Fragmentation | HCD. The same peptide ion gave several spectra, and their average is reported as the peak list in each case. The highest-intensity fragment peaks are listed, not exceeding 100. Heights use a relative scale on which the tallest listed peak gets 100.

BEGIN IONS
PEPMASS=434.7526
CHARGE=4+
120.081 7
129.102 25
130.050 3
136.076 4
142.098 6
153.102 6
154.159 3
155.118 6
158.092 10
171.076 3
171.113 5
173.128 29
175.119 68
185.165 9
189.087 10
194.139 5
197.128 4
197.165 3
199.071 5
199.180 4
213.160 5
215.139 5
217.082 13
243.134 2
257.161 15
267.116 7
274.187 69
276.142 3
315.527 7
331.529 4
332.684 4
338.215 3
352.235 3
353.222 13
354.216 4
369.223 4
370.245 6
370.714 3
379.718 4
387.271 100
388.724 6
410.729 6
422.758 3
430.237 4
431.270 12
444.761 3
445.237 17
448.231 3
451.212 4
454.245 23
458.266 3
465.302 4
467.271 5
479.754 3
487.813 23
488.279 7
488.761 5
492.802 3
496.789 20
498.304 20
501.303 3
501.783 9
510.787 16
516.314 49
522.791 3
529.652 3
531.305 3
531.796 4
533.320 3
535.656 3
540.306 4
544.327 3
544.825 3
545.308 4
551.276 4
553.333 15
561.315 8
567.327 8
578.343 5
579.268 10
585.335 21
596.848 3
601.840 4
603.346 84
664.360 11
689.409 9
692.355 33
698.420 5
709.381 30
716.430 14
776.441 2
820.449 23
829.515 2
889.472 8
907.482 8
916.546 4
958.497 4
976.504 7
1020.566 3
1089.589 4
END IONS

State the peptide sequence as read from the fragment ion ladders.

The precursor ion at m/z 434.7526 carries charge 4+, so its neutral mass is 1734.981 Da.

y ladder as read from the C-terminus, with water plus a proton (19.018) as the base:
y1 175.119: +156.101 = R
y2 274.187: +99.068 = V
y3 387.271: +113.084 = L/I
y4 516.314: +129.043 = E
y5 603.346: +87.032 = S
y6 716.430: +113.084 = L/I
y7 829.515: +113.085 = L/I
y8 916.546: +87.031 = S
MH+ - last y ion: 819.44 = a gap that this step does not resolve

b ladder, read from the N-terminal end, beginning with a proton (1.007):
b? 451.212: +450.205 = a gap that this step does not resolve
b? 579.268: +128.056 = a gap, perhaps Q, or A + G
b? 692.355: +113.087 = L/I
b? 820.449: +128.094 = K
b? 907.482: +87.033 = S
b? 1020.566: +113.084 = L/I

The steps fix [450.205][128.056]LKSLLSELVR, where a mass stands for residues that they leave open. Leu and Ile weigh the same, so both are written L.

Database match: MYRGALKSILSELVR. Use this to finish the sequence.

450.205 Da is MYR, whose residues add up to 450.205.
128.056 Da is GA, whose residues add up to 128.059.
Calculated mass 1734.981 Da; observed 1734.981 Da.

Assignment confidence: very high
Marked peaks: y3 387.271, y5 603.346, y2 274.187, y1 175.119, y4 516.314, b6 692.355, b7 820.449, b8^2+ 454.245, y5-H2O 585.335, y4-H2O 498.304, b8-H2O^2+ 445.237, b9^2+ 510.787, y2-NH3 257.161, y6 716.430, SE internal 217.082, a6 664.360, y1-NH3 158.092, b5 579.268, SE-CO internal 189.087, LV-CO internal 185.165, b9-H2O^2+ 501.783, b8-H2O 889.472, b8 907.482, b10^2+ 567.327, b13^3+ 488.279, a2 267.116, b7^2+ 410.729, y3-NH3 370.245, y6-H2O 698.420, y3^2+ 194.139, SE-H2O internal 199.071, EL-CO internal 215.139, LV internal 213.160, immonium Y 136.076, y8 916.546, b3 451.212, a5 551.276, b11-H2O^2+ 601.840, y14^3+ 535.656, YRGA internal 448.231, b9 1020.566, y7 829.515, EL internal 243.134